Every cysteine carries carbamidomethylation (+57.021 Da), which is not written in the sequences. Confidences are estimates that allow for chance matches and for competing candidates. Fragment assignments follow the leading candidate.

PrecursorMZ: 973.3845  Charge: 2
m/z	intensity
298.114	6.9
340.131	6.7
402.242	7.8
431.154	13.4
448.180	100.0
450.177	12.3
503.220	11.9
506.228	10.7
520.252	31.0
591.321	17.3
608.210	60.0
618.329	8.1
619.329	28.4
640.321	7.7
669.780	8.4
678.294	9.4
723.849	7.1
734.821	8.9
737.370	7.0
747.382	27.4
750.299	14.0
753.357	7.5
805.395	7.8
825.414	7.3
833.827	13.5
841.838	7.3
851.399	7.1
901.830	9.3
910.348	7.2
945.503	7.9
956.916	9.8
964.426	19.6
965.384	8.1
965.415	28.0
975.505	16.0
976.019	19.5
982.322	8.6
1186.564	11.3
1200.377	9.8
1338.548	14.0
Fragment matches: [(448.180, "y4+"), (608.210, "y5+ +C"), (520.252, "b4+"), (747.382, "b6+ +VQ"), (964.426, "b8+ +GC"), (1338.548, "b11+ +ENM"), (431.154, "y4-NH3+")]
Suggested sequence: LQFMVQGCENMCPSMN - 90%
PTMs: only the fixed ones | Theoretical neutral mass: 1944.7661 Da | Matched intensity: 43% | Cleavages seen: 5 of 15 | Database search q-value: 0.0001 | Measured neutral mass: 1944.754 Da | Specificity: one end was not made by the enzyme

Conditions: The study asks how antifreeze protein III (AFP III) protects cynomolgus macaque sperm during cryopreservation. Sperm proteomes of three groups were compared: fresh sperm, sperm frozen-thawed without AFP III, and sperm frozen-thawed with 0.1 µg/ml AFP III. Experimental condition: organism: Macaca fascicularis; material: sperm. The protease here was trypsin. What were the spectra measured on? timsTOF Pro.